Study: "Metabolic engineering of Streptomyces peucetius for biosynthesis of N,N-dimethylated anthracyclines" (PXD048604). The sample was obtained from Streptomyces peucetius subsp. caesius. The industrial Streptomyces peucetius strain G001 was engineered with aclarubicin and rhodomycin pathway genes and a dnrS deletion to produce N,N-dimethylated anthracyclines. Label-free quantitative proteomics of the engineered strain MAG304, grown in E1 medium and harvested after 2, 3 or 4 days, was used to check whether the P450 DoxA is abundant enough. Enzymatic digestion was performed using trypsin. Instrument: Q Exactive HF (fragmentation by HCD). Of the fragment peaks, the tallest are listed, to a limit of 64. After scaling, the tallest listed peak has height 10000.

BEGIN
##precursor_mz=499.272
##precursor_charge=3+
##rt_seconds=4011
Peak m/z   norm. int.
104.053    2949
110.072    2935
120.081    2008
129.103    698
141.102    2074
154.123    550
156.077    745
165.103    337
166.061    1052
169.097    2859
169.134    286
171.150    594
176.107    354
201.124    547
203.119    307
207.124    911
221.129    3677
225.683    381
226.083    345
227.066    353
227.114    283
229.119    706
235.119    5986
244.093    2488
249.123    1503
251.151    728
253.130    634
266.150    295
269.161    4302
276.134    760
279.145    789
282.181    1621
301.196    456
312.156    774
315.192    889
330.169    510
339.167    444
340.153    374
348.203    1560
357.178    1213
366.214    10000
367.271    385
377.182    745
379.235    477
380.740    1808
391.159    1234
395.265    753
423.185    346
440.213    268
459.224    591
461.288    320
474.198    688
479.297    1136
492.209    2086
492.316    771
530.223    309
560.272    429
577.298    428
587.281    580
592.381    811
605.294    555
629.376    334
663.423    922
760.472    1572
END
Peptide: TFQDLMPAILPHL (very high, 99%)
Modified residues: none | Chemical formula: C70H110N16O18S | Explained intensity: 82% | Precursor neutral mass: 1494.794 Da
Peak assignments:
y3	366.214
internal-PH	235.119
y2	269.161
a2	221.129
M immonium	104.053
H immonium	110.072
internal-PA	169.097
internal-QD	244.093
b4	492.209
internal-PA-CO	141.102
F immonium	120.081
y7(2+)	380.740
internal-PAI	282.181
y7	760.472
y3-H2O	348.203
b2	249.123
internal-FQD	391.159
internal-QDL	357.178
y4	479.297
y6	663.423
internal-PH-CO	207.124
y5	592.381
internal-PAILP	492.316
internal-FQ	276.134
internal-PAIL	395.265
b3	377.182
y2-H2O	251.151
internal-DL	229.119
b4-H2O	474.198
b5-H2O	587.281
b5	605.294
internal-DL-CO	201.124
a5	577.298
internal-PAILPH	629.376
y4-H2O	461.288